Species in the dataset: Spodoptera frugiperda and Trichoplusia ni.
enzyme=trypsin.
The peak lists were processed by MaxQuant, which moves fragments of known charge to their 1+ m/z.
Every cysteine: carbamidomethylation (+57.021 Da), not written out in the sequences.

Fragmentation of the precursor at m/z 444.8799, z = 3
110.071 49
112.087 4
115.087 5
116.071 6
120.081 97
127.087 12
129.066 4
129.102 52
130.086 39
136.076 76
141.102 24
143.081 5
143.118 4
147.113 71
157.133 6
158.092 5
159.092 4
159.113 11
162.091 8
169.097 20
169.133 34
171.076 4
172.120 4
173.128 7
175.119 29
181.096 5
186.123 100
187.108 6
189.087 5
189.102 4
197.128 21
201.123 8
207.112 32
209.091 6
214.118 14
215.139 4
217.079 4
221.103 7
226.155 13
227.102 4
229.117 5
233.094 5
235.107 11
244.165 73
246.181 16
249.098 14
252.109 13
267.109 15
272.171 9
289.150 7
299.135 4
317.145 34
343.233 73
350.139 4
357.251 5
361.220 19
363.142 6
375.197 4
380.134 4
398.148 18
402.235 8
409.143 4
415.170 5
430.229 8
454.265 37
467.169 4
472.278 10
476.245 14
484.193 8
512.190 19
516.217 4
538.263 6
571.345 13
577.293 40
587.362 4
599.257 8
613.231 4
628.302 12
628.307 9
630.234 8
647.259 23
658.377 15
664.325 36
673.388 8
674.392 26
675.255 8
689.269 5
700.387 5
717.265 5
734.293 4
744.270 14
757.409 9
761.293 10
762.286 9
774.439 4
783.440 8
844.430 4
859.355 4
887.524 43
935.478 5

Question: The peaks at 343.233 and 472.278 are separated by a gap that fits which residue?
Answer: Gap 129.045: glutamate (E), residue mass 129.043.

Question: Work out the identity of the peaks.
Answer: 136.076: Imm-Y; 343.233: y3; 147.113: y1; 129.102: y1-H2O; 110.071: Imm-H; 130.086: y1-NH3; 454.265: y4-H2O; 647.259: a5; 512.190: b4; 398.148: b3; 246.181: y2; 658.377: y6; 744.270: b6-H2O; 571.345: y5; 472.278: y4; 762.286: b6; 484.193: a4; 675.255: b5; 233.094: a2; 935.478: y8; 415.170: int. HNY; 734.293: a6; 172.120: y3++; 380.134: b3-H2O

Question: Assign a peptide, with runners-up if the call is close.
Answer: MEHNYSVEPVK, 0.99

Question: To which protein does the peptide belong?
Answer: SFRICE_003915 (SFRICE_003915, A0A2H1V5Y6, Spodoptera frugiperda), residues 106 to 116 (not unique: other genes encoding it, 1).

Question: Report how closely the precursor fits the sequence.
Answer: Calculated m/z: 444.8799; error: -0.1 ppm.